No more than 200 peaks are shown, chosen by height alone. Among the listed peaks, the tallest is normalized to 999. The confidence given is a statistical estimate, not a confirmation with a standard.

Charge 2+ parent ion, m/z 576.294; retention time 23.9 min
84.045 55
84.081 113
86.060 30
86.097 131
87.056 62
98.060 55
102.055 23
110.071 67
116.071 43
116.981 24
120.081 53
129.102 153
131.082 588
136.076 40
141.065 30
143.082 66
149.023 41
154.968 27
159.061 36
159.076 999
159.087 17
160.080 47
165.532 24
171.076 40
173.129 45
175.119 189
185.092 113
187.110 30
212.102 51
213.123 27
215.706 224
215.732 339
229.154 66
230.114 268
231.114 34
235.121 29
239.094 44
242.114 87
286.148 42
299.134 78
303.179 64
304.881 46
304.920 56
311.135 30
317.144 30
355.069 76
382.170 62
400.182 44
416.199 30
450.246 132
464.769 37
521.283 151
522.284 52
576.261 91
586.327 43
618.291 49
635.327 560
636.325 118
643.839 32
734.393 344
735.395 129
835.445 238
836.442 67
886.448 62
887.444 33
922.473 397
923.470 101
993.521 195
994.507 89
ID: SAASTVNAFQR, 99%
Chemical formula: C48H78N16O17; Explained intensity: 64%; Protein's organism: Hermetia illucens; Order not shown by the fragments: S1-A2
Fragment matches: Q-NH3 immonium (84.045), N immonium (87.056), F immonium (120.081), a2 (131.082), b2-H2O (141.065), AA internal (143.082), b2 (159.076), b2+i (160.080), y1 (175.119), b3-H2O (212.102), b3 (230.114), y2-NH3 (286.148), b4-H2O (299.134), y2 (303.179), b4 (317.144), b5-H2O (400.182), y3 (450.246), y4 (521.283), y4+i (522.284), y5 (635.327), y5+i (636.325), y6 (734.393), y6+i (735.395), y7 (835.445), y7+i (836.442), y8 (922.473), y8+i (923.470)

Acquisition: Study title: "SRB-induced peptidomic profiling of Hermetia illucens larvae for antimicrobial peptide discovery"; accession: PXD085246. The sample was obtained from Hermetia illucens. Experimental condition: material: whole larvae; time: fifth-instar larvae, 24 h after challenge; treatment: untreated control; extract: 8 M urea lysate, ultrafiltration filtrate (peptides). No protease was used to prepare these peptides. Instrument: Q Exactive HF-X; fragmentation: HCD.